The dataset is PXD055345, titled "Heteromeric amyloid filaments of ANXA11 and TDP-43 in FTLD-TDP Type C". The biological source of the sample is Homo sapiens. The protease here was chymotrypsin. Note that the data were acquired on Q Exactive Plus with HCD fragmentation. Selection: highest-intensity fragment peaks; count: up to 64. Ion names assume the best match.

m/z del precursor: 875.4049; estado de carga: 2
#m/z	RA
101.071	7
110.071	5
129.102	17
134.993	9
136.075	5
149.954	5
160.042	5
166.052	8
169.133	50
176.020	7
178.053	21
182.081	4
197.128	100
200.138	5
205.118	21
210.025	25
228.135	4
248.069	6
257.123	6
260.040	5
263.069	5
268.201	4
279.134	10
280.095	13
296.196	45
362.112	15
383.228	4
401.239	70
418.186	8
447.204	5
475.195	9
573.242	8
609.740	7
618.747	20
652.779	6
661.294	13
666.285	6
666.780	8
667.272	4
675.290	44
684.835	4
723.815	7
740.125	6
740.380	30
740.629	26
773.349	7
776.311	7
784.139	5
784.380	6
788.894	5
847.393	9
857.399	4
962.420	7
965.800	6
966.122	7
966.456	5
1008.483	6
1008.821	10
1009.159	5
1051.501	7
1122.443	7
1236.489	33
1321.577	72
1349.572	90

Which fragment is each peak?
y2+ 205.118, y4+ 401.239, b3+ 418.186, b6+ 776.311, b8+ 962.420, b9+ 1122.443, b10+ 1236.489, b10++ 618.747, b11+ 1349.572, b11++ 675.290, b12++ 723.815, b13++ 773.349, y4-H2O+ 383.228, b10-H2O++ 609.740, b11-H2O++ 666.285, b11-NH3++ 666.780, a11+ 1321.577, internal-PVV 296.196, internal-SC[Carbamidomethyl]N 362.112, internal-SC[Carbamidomethyl]NI 475.195

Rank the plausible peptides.
  C[Carbamidomethyl]RTPC[Carbamidomethyl]TVSC[Carbamidomethyl]NIPVVS [confident]

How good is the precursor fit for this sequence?
Calc. m/z 875.4077, error -3.2 ppm.

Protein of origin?
Fibrinogen beta chain (FGB, P02675), residues 223 to 237.

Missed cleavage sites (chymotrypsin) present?
It has none.